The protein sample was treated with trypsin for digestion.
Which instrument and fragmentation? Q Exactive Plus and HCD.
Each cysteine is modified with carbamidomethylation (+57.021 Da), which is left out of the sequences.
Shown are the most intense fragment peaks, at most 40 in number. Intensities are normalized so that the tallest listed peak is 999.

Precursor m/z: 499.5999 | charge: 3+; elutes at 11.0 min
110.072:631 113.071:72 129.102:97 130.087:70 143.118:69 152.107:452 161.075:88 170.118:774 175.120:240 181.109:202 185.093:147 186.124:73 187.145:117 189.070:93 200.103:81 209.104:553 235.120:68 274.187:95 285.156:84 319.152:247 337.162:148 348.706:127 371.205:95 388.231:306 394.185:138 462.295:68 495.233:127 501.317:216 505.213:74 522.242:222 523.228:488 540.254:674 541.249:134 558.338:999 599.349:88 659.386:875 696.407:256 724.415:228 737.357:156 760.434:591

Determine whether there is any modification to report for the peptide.
Yes, record hydroxyisobutyrylation on K6.

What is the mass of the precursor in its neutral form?
The m/z less the proton mass (1.00728), all multiplied by 3, is 1495.778 Da.

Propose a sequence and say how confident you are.
1. HAQGEK[hydroxyisobutyryl]TTGINVR, 90%

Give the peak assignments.
110.072	imm(H)
175.120	y1
181.109	a2
200.103	AQ internal
209.104	b2
274.187	y2
285.156	GIN internal
319.152	b3-H2O
337.162	b3
371.205	y3-NH3
388.231	y3
394.185	b4
495.233	a5
501.317	y4
505.213	b5-H2O
523.228	b5
558.338	y5
659.386	y6
737.357	b6
760.434	y7

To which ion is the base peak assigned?
The peak at m/z 558.338 is assigned to y5, which represents the last 5 residues (GINVR), charge 1+.

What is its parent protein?
T-complex protein 1 subunit delta (Cct4, P80315), residues 484 to 496.

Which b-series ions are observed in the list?
b2, b3, b4, b5 and b6.

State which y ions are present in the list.
y1, y2, y3, y4, y5, y6 and y7.